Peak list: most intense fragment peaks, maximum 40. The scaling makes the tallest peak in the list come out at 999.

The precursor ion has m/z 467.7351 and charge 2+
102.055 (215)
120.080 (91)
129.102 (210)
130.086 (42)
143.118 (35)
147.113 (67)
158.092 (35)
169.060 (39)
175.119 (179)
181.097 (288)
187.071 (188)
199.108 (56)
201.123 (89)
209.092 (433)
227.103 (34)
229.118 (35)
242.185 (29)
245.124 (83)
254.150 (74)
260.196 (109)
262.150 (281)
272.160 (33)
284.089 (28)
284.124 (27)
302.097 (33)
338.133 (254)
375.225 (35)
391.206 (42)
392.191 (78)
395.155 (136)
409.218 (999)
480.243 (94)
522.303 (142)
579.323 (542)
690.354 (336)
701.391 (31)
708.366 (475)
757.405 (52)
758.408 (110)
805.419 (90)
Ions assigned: {"409.218": "y3", "579.323": "y5", "708.366": "y6", "209.092": "b2-H2O", "690.354": "y6-H2O", "262.150": "y2", "338.133": "b3-H2O", "102.055": "a1", "187.071": "int EG", "175.119": "y1", "522.303": "y4", "395.155": "b4-H2O", "120.080": "immonium F", "805.419": "y7", "245.124": "y2-NH3", "392.191": "y3-NH3", "199.108": "a2", "391.206": "y3-H2O", "169.060": "int EG-H2O", "158.092": "y1-NH3", "227.103": "b2", "284.124": "int PEG"}
Interpretation: EPEGIFSR (99%)
Theoretical neutral mass: 933.4556 Da
Error: +0.1 ppm
Share of listed intensity explained: 77%
Bond coverage: 7 of 7
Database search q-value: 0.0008
Neutral mass: 933.456 Da

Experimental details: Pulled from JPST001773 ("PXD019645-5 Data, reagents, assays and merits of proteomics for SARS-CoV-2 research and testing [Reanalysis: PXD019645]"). Proteins were cut into peptides with trypsin. What were the spectra measured on? Orbitrap Fusion Lumos.